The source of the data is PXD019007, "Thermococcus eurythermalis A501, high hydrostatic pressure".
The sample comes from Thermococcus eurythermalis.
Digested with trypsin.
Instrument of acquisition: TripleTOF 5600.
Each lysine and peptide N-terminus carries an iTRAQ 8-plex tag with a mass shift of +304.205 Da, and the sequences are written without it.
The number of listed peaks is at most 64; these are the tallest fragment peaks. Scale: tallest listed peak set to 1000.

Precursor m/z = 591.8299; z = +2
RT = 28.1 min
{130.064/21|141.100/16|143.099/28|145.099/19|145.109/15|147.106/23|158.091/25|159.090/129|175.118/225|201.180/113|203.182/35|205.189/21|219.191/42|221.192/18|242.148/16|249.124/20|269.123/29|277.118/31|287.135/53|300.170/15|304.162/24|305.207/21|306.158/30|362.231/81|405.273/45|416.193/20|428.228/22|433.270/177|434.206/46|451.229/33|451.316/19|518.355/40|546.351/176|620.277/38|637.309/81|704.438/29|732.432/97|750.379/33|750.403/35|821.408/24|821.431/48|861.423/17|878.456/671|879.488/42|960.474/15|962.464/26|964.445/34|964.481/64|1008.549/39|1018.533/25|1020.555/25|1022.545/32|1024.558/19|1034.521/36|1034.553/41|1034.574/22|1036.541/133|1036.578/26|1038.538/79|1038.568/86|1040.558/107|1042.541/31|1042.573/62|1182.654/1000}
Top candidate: GAIWFER
Assignment confidence: 0.99
Could also be: none found
Modifications: only the fixed ones
Calculated monoisotopic mass: 1181.6500 Da
Share of listed intensity explained: 53%
Cleavages seen: 6 of 6
Protein: Hydrogenase 3 large subunit (hycE, A0A097QVU5)
Protein positions: 101-107
Organism: Thermococcus eurythermalis
Order not shown by the fragments: none
What each peak is:
1182.65  precursor
175.12  y1
433.27  b2
546.35  b3
159.09  imm(W)
732.43  b4
637.31  y4
362.23  b1
287.14  y2-NH3
821.43  y6
434.21  y3-NH3
405.27  a2
879.49  b5
518.36  a3
1008.55  b6
620.28  y4-NH3
750.40  y5
451.23  y3
704.44  a4
158.09  y1-NH3
304.16  y2